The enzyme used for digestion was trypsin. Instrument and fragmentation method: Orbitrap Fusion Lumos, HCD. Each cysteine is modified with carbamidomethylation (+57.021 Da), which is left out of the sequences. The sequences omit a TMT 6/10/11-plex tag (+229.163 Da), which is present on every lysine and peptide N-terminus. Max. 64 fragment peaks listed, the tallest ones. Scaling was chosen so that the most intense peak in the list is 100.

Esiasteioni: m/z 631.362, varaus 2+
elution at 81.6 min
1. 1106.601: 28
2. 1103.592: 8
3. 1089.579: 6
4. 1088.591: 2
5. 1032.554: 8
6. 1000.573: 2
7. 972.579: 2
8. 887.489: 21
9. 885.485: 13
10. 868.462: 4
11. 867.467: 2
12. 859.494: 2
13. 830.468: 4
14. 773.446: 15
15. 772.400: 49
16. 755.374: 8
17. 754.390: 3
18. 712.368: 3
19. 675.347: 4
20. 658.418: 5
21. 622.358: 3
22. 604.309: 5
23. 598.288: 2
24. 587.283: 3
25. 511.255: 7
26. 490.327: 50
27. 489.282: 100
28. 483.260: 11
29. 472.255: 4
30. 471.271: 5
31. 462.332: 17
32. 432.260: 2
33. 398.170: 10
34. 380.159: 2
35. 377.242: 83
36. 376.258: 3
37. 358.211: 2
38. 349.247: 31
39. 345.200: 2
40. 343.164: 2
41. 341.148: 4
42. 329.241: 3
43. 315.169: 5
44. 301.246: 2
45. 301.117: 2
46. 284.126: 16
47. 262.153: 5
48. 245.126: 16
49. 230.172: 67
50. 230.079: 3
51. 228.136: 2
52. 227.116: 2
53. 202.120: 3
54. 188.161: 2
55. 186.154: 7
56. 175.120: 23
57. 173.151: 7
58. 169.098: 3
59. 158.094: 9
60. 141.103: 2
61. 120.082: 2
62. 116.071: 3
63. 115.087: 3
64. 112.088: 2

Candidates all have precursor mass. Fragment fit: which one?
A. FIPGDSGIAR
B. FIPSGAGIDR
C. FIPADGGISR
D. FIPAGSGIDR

Candidate C: FIPADGGISR. Totals of matched b and y ions: 6 for A, 8 for B, 15 for C and 10 for D.

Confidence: secure
Ions assigned: 112.088 (R-NH3 immonium) | 120.082 (F immonium) | 141.103 (PA-CO internal) | 158.094 (y1-NH3) | 169.098 (PA internal) | 175.120 (y1) | 228.136 (GGI internal) | 230.079 (DGG internal) | 230.172 (whole tag) | 245.126 (y2-NH3) | 262.153 (y2) | 284.126 (PAD internal) | 301.117 (ADGG internal) | 315.169 (GGIS internal) | 341.148 (PADG internal) | 343.164 (DGGI internal) | 349.247 (a1) | 358.211 (y3-NH3) | 377.242 (b1) | 398.170 (PADGG internal) | 432.260 (y4) | 462.332 (a2) | 471.271 (y5-H2O) | 472.255 (y5-NH3) | 489.282 (y5) | 490.327 (b2) | 511.255 (PADGGI internal) | 587.283 (y6-NH3) | 604.309 (y6) | 622.358 (p-H2O(2+)) | 658.418 (b4) | 675.347 (y7) | 754.390 (y8-H2O) | 755.374 (y8-NH3) | 772.400 (y8) | 773.446 (b5) | 830.468 (b6) | 859.494 (a7) | 867.467 (y9-H2O) | 868.462 (y9-NH3) | 885.485 (y9) | 887.489 (b7) | 972.579 (a8) | 1000.573 (b8)